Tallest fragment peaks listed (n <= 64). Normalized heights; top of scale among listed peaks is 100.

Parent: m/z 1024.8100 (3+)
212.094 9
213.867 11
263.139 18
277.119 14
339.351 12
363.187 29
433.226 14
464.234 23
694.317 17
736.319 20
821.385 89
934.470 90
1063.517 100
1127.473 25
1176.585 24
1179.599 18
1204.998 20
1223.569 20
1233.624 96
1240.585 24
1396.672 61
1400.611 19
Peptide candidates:
1. VYSEKEFDELC(cam)FEYGLELDEITSEK (fairly confident, 90%)
PTMs: carbamidomethylation on C11 | Formula: C137H202N28O50S | Calculated monoisotopic mass: 3071.3845 Da | Precursor mass error: +7.7 ppm | Matched intensity: 84% | Cleavages seen: 12 of 24 | Source protein: Phenylalanine--tRNA ligase beta subunit (fars-3, Q19713) | Order not shown by the fragments: V1-Y2, S3-E9, F12-E13, D19-I21, S23-K25
Ions assigned: [(263.139, "b2"), (277.119, "int. EF"), (363.187, "y3"), (464.234, "y4"), (821.385, "y7"), (934.470, "y8"), (1063.517, "y9"), (1127.473, "b9"), (1176.585, "y10"), (1223.569, "b10-NH3"), (1233.624, "y11"), (1240.585, "b10"), (1396.672, "y12"), (1400.611, "b11")]

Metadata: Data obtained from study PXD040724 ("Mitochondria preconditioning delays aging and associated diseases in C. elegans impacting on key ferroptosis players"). Taxonomy: Caenorhabditis elegans. The sample: material: whole worms; extract: tryptic digest of worm lysate. Digestion enzyme: trypsin. Tandem mass spectra were obtained on Q Exactive.